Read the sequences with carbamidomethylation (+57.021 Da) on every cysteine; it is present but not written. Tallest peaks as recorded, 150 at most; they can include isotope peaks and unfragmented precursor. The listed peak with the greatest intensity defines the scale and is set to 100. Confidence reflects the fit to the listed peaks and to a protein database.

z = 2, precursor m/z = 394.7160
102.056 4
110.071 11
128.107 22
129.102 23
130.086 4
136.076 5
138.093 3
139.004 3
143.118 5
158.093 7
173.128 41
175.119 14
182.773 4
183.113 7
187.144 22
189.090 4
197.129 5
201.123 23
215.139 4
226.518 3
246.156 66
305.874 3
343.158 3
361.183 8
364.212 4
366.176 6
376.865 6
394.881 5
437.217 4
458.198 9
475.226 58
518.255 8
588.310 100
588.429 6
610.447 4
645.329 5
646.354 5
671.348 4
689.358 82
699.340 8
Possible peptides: {"VTINGER": 0.99}
PTMs: none; Matched intensity: 64%; Cleavages seen: 5 of 6; From protein: Uncharacterized oxidoreductase AIM33 (AIM33, Q04516); Species: Saccharomyces cerevisiae; Stretches of unproven order: G5-E6
Peak annotations: 175.119 y(1) +R | 361.183 y(3) +GE | 475.226 y(4) +N | 588.310 y(5) +I | 689.358 y(6) +T | 201.123 b(2) +VT | 158.093 y(1)-NH3 | 458.198 y(4)-NH3 | 671.348 y(6)-H2O | 183.113 b(2)-H2O | 173.128 a(2) | 187.144 int TI-CO | 197.129 int TI-H2O | 215.139 int TI | 102.056 immonium E

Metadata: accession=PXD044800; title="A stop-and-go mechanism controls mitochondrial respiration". The sample analysed here came from Saccharomyces cerevisiae. The sample: material: mitochondria. enzyme=trypsin. The instrument used was Orbitrap Exploris 480.